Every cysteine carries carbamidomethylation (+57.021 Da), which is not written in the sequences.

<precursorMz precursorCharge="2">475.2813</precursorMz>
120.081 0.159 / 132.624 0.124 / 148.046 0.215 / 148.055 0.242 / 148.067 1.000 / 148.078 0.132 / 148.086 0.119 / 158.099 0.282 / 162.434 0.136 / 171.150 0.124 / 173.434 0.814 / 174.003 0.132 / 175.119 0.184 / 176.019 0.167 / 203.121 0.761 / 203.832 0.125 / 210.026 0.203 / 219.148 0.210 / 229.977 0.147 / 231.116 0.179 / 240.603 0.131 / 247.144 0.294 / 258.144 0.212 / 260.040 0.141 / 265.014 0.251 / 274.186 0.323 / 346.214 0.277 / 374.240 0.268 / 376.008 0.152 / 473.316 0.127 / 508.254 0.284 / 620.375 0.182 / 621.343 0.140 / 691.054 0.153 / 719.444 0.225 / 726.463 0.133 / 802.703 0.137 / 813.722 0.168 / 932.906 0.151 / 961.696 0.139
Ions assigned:
374.240	y3 +VQK
620.375	y5 +FV
719.444	y6 +V
231.116	b2 +MV
258.144	y2-NH3
203.121	a2
346.214	int. VVF
120.081	Imm-F
Likeliest peptide: MVVFVVQK (probable)
PTMs: none; Molecular formula: C45H76N10O10S; Monoisotopic mass: 948.5467 Da; Backbone bonds with an ion: 3 of 7; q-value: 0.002; Source protein: Piwi-like protein 2 (Piwil2, Q8CDG1); Protein positions: 845-852; Observed mass: 948.548 Da; Order not fixed by the main ion series: M1-V2, F4-V5, V6-K8

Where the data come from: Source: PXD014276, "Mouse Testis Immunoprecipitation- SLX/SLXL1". The sample was taken from Mus musculus. Recorded for this sample: material: testis lysate; treatment: SLX/SLXL1 antibody immunoprecipitation. The protease here was trypsin. Fragmented by HCD.